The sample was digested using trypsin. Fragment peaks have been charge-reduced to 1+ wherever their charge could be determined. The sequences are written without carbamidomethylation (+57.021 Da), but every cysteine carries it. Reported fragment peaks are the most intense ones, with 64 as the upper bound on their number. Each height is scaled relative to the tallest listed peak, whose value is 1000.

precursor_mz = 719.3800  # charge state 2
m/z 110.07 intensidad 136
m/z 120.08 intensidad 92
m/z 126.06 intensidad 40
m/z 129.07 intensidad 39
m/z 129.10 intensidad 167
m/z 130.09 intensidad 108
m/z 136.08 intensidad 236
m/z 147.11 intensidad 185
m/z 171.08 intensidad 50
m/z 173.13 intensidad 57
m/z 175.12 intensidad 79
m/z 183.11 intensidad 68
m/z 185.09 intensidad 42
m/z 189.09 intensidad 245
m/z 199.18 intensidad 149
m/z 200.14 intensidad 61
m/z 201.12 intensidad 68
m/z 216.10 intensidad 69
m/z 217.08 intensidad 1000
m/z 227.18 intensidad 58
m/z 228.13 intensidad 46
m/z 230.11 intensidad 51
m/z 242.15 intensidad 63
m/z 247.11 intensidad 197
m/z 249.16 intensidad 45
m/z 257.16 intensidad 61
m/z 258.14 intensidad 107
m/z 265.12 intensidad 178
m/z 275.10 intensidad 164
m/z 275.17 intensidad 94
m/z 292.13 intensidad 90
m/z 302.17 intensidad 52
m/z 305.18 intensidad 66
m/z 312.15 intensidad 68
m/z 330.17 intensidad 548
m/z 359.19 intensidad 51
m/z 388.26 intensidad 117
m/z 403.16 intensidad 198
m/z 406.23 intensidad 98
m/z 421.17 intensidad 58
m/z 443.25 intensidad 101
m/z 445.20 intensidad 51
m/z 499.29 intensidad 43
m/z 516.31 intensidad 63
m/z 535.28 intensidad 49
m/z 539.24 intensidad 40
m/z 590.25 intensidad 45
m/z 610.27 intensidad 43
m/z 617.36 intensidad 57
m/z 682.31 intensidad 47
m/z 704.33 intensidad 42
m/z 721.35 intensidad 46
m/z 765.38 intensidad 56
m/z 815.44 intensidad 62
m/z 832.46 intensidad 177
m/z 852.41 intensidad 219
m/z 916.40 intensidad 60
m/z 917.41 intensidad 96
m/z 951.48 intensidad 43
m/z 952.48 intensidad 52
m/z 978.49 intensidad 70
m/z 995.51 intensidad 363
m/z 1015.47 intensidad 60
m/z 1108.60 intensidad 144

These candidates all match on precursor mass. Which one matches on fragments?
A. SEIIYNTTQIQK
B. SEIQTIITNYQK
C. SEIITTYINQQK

It's A: SEIIYNTTQIQK. Count the b and y ions that match: 11 for A, 5 for B and 7 for C.

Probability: 0.99
Matched peaks: y1+ = 147.11; y2+ = 275.17; y3+ = 388.26; y4+ = 516.31; y5+ = 617.36; y7+ = 832.46; y8+ = 995.51; y9+ = 1108.60; b2+ = 217.08; b3+ = 330.17; b4+ = 443.25; y1-H2O+ = 129.10; y1-NH3+ = 130.09; y2-H2O+ = 257.16; y2-NH3+ = 258.14; y4-NH3+ = 499.29; y8-NH3+ = 978.49; b3-H2O+ = 312.15; a2+ = 189.09; a3+ = 302.17; II-CO internal = 199.18; NT internal = 216.10; II internal = 227.18; TQ internal = 230.11; QI internal = 242.15; NTTQ internal = 445.20; Imm-Y = 136.08